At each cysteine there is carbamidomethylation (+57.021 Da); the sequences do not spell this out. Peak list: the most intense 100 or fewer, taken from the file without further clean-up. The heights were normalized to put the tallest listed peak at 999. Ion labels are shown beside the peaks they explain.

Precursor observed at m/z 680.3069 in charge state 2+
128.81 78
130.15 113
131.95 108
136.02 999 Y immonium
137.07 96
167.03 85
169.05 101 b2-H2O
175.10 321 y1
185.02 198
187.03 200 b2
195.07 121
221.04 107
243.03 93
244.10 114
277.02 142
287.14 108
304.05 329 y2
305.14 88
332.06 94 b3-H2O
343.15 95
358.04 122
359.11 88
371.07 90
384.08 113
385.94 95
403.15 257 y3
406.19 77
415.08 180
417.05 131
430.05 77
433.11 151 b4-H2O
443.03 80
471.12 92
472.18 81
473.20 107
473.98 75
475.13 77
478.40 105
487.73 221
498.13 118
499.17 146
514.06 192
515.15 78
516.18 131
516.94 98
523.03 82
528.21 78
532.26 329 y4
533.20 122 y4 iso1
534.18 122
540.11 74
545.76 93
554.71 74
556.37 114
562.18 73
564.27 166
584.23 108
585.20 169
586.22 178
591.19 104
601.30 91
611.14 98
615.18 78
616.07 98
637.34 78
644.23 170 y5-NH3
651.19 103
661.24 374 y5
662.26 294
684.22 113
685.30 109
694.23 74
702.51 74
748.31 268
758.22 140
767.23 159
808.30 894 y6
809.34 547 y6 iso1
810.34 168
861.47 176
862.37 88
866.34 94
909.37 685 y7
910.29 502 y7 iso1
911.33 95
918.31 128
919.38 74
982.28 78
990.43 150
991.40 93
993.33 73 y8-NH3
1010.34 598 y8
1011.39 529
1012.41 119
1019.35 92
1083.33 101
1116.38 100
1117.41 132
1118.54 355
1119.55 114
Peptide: EGYTTFEEVER
Estimated confidence: very high, 99%
Alternatives: none close
Mods: none
Chemical formula: C59H86N14O23
Theoretical neutral mass: 1358.5990 Da
Mass error: +0.2 ppm
Matched intensity: 40%
Bond coverage: 9 of 10
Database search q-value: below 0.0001
From protein: Type II secretion system protein E (Tery_1748, Q114R6)
Species: Trichodesmium erythraeum
Neutral mass: 1358.599 Da
Order not fixed by the main ion series: E1-G2

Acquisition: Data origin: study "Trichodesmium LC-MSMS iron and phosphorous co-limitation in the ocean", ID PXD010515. The sample was obtained from Trichodesmium erythraeum IMS101. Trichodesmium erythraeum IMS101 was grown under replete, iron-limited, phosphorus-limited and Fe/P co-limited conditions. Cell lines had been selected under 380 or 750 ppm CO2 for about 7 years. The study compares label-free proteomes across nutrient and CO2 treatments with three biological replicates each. Sample conditions: strain: IMS101. Cleaved with trypsin. MS/MS acquired on Orbitrap Fusion. MS2 resolution: low (0.5 m/z tolerance).